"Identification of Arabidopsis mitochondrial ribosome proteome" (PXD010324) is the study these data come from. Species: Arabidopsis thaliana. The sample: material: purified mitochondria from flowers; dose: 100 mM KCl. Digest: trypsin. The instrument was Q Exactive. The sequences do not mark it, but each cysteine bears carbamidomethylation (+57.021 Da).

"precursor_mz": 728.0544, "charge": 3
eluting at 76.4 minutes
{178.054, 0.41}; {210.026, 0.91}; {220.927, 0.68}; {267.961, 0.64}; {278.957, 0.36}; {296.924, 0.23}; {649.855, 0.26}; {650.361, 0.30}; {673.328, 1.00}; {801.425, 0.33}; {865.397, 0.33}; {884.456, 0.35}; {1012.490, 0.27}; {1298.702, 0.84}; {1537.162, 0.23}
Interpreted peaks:
  673.328 y7
  801.425 y8 +K
  1298.702 y13
  649.855 y13²⁺
  884.456 b8
  650.361 y13²⁺ M+1
Best hit: KLAEDNNVPLSSIKGTGPEGR - tentative, 60%; anything else - tentative, 40%
Precursor neutral mass: 2181.141 Da